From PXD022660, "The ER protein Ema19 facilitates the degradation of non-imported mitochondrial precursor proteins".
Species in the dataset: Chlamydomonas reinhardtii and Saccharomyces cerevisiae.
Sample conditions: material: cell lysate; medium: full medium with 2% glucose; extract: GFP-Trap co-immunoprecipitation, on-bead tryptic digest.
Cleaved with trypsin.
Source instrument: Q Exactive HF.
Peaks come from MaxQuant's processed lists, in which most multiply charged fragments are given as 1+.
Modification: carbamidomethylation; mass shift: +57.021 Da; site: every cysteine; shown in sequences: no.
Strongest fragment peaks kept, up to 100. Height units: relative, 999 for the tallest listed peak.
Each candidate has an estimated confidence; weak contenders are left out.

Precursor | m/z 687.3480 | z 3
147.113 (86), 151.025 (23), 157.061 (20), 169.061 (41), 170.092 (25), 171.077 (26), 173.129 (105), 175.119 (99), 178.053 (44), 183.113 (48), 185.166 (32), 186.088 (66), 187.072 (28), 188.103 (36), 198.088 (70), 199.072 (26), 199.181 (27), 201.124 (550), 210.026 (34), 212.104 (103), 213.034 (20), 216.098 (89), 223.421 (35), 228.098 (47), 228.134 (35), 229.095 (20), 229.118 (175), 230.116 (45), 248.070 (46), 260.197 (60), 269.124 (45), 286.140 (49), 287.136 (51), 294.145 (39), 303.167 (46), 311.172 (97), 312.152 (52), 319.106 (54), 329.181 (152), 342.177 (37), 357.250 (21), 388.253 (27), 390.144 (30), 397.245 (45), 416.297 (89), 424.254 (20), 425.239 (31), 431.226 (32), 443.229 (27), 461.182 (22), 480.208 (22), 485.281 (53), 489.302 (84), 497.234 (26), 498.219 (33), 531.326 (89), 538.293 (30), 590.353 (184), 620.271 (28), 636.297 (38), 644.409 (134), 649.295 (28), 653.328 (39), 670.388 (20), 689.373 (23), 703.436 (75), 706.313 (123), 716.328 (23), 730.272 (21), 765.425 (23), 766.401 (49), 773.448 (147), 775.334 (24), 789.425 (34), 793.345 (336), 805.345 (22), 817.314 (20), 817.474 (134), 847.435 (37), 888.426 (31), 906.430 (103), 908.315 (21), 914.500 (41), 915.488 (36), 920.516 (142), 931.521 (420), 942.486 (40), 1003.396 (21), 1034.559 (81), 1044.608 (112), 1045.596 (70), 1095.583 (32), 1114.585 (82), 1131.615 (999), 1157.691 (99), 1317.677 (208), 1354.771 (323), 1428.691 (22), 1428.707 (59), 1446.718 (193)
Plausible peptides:
1. DLGQTVEGEPNFEIDIKR | confident
Formula: C89H142N24O32; Bond coverage: 12 of 17; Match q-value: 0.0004; From protein: T-complex protein 1 subunit gamma (CCT3, P39077); Location: 185-202; Precursor neutral mass: 2059.022 Da
What each peak is: 175.12 -> y1, 416.30 -> y3, 531.33 -> y4, 644.41 -> y5, 773.45 -> y6, 920.52 -> y7, 1034.56 -> y8, 1131.62 -> y9, 1317.68 -> y11, 1446.72 -> y12, 229.12 -> b2, 286.14 -> b3, 1114.59 -> y9-NH3, 1428.71 -> y12-H2O, 497.23 -> b5-H2O, 498.22 -> b5-NH3, 201.12 -> a2, 269.12 -> int(GQT-H2O), 287.14 -> int(GQT), 311.17 -> int(QTV-H2O), 329.18 -> int(QTV), 716.33 -> int(PNFEID)